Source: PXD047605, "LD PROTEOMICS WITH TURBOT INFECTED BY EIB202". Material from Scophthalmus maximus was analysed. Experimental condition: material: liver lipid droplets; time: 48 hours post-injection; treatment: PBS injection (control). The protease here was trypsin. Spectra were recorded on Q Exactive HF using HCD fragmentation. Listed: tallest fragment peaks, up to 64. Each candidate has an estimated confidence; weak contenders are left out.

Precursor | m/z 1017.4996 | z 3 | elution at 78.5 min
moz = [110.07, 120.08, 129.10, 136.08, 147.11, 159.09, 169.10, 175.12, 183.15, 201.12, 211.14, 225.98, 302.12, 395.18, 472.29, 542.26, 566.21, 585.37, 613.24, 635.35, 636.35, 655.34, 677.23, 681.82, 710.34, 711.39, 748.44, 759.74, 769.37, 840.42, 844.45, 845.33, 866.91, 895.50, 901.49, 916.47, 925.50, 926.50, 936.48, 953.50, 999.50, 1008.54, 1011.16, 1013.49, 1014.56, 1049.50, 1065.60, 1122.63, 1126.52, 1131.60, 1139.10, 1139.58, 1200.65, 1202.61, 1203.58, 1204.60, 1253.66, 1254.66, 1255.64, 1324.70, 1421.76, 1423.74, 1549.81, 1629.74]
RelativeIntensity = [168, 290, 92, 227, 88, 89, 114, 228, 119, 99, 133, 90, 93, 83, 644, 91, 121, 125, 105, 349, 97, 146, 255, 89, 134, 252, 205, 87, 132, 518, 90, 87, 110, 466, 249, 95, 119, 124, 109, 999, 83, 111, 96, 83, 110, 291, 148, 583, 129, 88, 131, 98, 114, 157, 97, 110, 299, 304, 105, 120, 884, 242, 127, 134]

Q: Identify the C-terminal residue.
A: The residue is arginine (R).

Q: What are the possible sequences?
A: AWHFLNALPGM[Oxidation]SC[Carbamidomethyl]QPAMGGIFLYPSLR (99%)

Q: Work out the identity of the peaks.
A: 110.07 imm. H | 120.08 imm. F | 136.08 imm. Y | 159.09 imm. W | 169.10 internal PA | 175.12 y1 | 183.15 internal LP-28 | 201.12 internal SL | 211.14 internal LP | 302.12 internal PGM[Oxidation] | 395.18 b3 | 472.29 y4 | 542.26 b4 | 635.35 y5 | 655.34 b5 | 711.39 y13^2 | 748.44 y6 | 769.37 b6 | 840.42 b7 | 895.50 y7 | 925.50 a8 | 926.50 a8+i | 936.48 b8-17 | 953.50 b8 | 1049.50 y19^2 | 1065.60 y9 | 1122.63 y10 | 1253.66 y11 | 1254.66 y11+i | 1324.70 y12 | 1421.76 y13 | 1549.81 y14 | 1629.74 b14

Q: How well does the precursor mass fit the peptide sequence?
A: Using the theoretical m/z of 1017.4994, one obtains an error of +0.2 ppm.

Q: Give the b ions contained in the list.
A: b3, b4, b5, b6, b7, b8 and b14.

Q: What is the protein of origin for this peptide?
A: alanine transaminase (LOC118318705, A0A8D3CX05), residues 374 to 400; number of other genes with the same peptide: 2.